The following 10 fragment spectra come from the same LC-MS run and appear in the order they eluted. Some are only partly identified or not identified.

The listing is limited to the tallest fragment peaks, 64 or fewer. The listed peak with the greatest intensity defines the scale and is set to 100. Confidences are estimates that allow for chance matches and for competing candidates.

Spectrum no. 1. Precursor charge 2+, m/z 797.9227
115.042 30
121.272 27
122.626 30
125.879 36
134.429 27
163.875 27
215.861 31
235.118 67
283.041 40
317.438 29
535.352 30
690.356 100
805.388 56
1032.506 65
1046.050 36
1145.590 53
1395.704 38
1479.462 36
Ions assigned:
690.36  y7
805.39  y8 +D
1032.51  y10 +QV
1145.59  y11 +I
Peptide: SKPHIQVDIGGGQMK (90%)
Backbone bonds with an ion: 4 of 14
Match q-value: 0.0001
Species: Sparus aurata
Order not shown by the fragments: S1-H4, Q6-V7, I9-K15

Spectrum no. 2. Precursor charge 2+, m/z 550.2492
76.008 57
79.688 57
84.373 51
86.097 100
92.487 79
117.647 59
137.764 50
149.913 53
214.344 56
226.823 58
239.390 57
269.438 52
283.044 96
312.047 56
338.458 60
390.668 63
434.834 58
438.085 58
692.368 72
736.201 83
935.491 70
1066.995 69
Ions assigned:
692.37  y6
Peptide: EMM[Oxidation]SYVPAR (55%); else EM[Oxidation]MSYVPAR (5%)

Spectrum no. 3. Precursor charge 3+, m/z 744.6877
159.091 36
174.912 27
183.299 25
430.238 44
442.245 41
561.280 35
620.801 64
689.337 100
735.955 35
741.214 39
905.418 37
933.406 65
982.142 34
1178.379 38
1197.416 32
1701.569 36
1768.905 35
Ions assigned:
430.24  y4
561.28  y5 +M
689.34  y7 +GA
933.41  y9 +ED
620.80  y12^2+ +PPI
159.09  immonium W
Peptide: SPWSNKYEPPIEDGAMPSAR (90%)
Backbone bonds with an ion: 5 of 19
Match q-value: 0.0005
Species: Sparus aurata
Order not shown by the fragments: S1-E8, P9-I11, E12-D13, G14-A15, P17-R20

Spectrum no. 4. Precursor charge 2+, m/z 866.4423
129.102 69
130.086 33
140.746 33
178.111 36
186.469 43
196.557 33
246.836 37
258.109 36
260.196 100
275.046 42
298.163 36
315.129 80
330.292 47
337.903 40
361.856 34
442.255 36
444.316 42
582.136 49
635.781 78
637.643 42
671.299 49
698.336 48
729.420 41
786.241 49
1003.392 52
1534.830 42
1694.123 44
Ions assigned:
260.20  y2 +LK
444.32  y4 +AI
258.11  b3 +[Acetyl]-ASG
315.13  b4 +G
1003.39  b10
129.10  y1-18
130.09  y1-17
635.78  b13-18^2+
671.30  b14-18^2+
Peptide: [Acetyl]-ASGGESKNDDLATAILK (90%)
Backbone bonds with an ion: 5 of 16
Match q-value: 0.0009
Species: Sparus aurata
Order not shown by the fragments: A1-G3, E5-D10, L11-T13, A14-I15, L16-K17

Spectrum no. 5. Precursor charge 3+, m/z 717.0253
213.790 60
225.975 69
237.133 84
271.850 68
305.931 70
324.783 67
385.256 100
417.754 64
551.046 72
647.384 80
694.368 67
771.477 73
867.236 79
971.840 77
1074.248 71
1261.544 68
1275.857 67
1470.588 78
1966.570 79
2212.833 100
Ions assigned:
385.26  y3 +PLR
647.38  y5 +YV
237.13  b2 +HV
Peptide: HVESYLGSDQTGVEYVPLR (60%)

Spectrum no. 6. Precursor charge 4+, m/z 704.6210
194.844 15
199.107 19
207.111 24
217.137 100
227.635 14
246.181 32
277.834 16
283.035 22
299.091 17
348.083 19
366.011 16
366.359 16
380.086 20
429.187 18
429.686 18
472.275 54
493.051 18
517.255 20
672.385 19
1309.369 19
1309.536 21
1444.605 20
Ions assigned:
246.18  y2 +VK
472.28  y4 +PE
672.39  y6 +TV
227.64  y4-18^2+
217.14  a2
199.11  int(PT)
429.19  int(HQY)
Peptide: MIGFDHPTIPVHHQYVVTATVPEVK (60%)

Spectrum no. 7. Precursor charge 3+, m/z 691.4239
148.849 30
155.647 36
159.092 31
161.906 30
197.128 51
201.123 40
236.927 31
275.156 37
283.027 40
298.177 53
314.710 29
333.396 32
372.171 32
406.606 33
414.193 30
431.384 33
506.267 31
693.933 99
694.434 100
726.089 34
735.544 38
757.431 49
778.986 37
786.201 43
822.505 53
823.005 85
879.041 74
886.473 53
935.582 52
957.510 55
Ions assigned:
693.93  y13^2+
778.99  y15^2+ +AV
822.51  y16^2+ +S
879.04  y17^2+ +L
935.58  y18^2+ +L
298.18  b3-18
694.43  y13^2+ iso1
823.01  y16^2+ iso1
Peptide: TTLLSAVPVLPRPPVASVVR (90%)
Backbone bonds with an ion: 5 of 19
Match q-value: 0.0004
Species: Sparus aurata
Order not shown by the fragments: A6-V7, P8-R20

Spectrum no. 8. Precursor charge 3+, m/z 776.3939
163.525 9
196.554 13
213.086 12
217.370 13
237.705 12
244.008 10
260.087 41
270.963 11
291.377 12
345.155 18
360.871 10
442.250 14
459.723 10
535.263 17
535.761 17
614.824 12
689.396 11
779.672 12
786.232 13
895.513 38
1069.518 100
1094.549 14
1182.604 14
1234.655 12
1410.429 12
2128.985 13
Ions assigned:
1069.52  y10
535.26  y10^2+
1182.60  y11 +I
260.09  b3 +SGD
345.16  int(TGW)
535.76  y10^2+ iso1
Peptide: SGDMVIVVTGWIPGSGHTNIMR (60%)

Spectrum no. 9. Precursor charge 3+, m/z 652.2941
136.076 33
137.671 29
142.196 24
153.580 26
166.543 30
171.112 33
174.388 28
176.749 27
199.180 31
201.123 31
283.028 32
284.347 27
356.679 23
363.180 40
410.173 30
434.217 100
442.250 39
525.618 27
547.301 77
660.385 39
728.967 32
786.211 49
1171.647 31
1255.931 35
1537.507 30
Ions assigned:
363.18  y3 +MGR
434.22  y4 +A
547.30  y5 +L
660.39  y6 +I
136.08  immonium Y
Peptide: GSEYYNYESAMILAMGR (90%)
Backbone bonds with an ion: 4 of 16
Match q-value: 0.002
Species: Sparus aurata
Order not shown by the fragments: G1-M11, M15-R17

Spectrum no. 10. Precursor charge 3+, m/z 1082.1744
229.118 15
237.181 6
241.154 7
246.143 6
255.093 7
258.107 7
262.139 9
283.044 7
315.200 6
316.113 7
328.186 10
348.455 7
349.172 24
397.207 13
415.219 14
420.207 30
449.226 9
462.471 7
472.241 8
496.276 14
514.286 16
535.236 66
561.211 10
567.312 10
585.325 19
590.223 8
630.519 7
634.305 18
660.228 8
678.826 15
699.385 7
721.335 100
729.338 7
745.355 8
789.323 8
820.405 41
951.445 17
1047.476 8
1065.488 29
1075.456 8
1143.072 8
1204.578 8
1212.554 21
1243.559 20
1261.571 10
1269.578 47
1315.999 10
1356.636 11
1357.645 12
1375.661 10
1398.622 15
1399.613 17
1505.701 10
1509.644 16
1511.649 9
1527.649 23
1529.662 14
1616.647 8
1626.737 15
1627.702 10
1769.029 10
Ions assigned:
262.14  y2 +DK
349.17  y3 +S
420.21  y4 +A
535.24  y5 +D
634.31  y6 +V
721.34  y7 +S
820.41  y8 +V
951.45  y9 +M
1065.49  y10 +N
1212.55  y11 +F
1269.58  y12 +G
1398.62  y13 +E
1527.65  y14 +E
1626.74  y15 +V
415.22  b4
514.29  b5 +V
585.33  b6 +A
745.36  b7 +C[Carbamidomethyl]
1261.57  b13
1505.70  b15 +IM
1047.48  y10-18
1509.64  y14-18
397.21  b4-18
496.28  b5-18
567.31  b6-18
1243.56  b13-18
1356.64  b14-18
229.12  int(LD)
316.11  int(EEG)
328.19  int(VLD)
1357.65  b14-18 iso1
Peptide: SVLDVAC[Carbamidomethyl]GTGVDSIMLVEEGFNMVSVDASDK (99%)
Backbone bonds with an ion: 20 of 30
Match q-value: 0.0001
Species: Sparus aurata
Order not shown by the fragments: S1-D4, G8-S13, I14-M15, D30-K31

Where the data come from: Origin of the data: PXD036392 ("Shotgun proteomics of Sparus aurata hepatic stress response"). Sample species: Sparus aurata. Recorded for this sample: material: liver; trial: overcrowding; time: 54 days. Proteolytic enzyme: trypsin. MS used: Q Exactive.